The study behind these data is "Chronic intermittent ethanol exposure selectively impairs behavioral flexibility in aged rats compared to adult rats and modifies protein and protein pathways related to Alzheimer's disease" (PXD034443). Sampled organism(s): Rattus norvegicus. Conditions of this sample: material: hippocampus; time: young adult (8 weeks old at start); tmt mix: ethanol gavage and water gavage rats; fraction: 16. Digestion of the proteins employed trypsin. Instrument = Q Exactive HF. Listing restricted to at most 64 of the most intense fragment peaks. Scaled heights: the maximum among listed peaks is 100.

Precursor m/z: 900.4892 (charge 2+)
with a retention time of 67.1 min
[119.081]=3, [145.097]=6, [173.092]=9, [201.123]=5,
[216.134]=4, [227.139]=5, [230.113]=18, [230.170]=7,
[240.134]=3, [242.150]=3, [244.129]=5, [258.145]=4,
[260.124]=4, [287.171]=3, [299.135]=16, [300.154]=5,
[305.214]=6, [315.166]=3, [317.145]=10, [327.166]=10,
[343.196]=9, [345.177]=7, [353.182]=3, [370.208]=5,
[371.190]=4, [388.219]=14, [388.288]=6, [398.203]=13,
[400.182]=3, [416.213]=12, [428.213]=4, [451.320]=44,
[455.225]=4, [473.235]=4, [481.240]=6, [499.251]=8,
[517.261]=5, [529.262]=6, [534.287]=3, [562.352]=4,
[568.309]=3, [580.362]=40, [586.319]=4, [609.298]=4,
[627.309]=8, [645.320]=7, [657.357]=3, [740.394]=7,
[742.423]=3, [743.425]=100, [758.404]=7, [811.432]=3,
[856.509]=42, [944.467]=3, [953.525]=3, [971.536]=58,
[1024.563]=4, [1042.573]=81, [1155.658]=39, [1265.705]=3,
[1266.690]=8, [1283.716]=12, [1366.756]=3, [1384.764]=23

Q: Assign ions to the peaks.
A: {"a2": 145.097, "b2": 173.092, "VT internal": 201.123, "TQ internal": 230.113, "GVT-18 internal": 240.134, "QL internal": 242.150, "SGV internal": 244.129, "GVT internal": 258.145, "b3": 260.124, "b4-18": 299.135, "LAD internal": 300.154, "tag ion": 305.214, "ASGV internal": 315.166, "b4": 317.145, "TQL internal": 343.196, "SGVT internal": 345.177, "a5": 388.219, "b5-18": 398.203, "b5": 416.213, "QLAD internal": 428.213, "y1": 451.320, "b6-18": 499.251, "b6": 517.261, "y2-18": 562.352, "y2": 580.362, "b7-18": 627.309, "b7": 645.320, "b8-18": 740.394, "y10^2+": 742.423, "y3": 743.425, "b8": 758.404, "b9-18": 811.432, "y4": 856.509, "b10": 944.467, "y5-18": 953.525, "y5": 971.536, "y6-18": 1024.563, "y6": 1042.573, "y7": 1155.658, "y8-18": 1265.705, "y8-17": 1266.690, "y8": 1283.716, "y9-18": 1366.756, "y9": 1384.764}

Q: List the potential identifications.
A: TASGVTQLADIYEK(+304.21) - 99%

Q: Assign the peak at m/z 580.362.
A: The identity of the m/z 580.362 peak is y2: the last 2 residues (EK), charge 1+.

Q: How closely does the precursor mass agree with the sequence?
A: Theory gives m/z 900.4891; the error is then +0.1 ppm.